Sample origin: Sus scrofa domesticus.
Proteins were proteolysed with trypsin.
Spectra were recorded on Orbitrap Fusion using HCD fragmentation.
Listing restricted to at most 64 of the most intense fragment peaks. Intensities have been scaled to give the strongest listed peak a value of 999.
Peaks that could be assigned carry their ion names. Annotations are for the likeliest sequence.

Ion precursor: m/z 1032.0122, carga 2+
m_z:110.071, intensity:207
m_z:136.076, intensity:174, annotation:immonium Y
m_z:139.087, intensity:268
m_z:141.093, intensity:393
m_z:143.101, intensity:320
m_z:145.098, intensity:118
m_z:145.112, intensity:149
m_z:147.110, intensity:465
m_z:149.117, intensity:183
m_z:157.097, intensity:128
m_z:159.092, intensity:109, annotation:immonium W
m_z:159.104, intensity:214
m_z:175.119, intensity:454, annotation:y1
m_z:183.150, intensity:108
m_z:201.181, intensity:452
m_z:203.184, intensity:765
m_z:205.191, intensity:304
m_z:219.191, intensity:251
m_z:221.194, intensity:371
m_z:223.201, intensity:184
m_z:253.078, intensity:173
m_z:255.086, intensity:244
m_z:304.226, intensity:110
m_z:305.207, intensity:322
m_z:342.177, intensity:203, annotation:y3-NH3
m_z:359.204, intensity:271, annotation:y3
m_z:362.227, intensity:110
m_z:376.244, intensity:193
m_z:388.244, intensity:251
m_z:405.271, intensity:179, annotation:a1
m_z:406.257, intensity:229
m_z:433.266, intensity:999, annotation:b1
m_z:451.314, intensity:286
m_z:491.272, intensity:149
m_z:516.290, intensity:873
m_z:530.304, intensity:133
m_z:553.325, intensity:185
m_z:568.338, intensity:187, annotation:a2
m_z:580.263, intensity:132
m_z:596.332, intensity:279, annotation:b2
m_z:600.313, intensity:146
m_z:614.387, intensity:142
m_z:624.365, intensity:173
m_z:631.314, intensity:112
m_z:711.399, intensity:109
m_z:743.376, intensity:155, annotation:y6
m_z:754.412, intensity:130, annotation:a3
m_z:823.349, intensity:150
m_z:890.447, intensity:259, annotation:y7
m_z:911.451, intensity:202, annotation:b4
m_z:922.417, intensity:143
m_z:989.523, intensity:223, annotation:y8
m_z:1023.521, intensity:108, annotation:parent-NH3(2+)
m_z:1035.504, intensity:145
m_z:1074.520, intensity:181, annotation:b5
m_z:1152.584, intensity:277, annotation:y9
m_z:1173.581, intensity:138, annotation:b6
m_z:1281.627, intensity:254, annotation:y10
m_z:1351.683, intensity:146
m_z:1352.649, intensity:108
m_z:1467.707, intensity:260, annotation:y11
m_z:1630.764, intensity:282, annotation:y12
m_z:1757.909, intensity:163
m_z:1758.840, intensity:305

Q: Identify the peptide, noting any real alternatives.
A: [iTRAQ8plex]-QYWEYVFQQQPSR, 0.99

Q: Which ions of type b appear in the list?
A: b1, b2, b4, b5 and b6.

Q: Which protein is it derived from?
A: Vitronectin (VTN, P48819), residues 255 to 267; number of other genes with the same peptide: 25.

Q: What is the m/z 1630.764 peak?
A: That's y12 at m/z 1630.764, in other words the last 12 residues (YWEYVFQQQPSR), charge 1+.

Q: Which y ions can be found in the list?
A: y1, y3, y6, y7, y8, y9, y10, y11 and y12.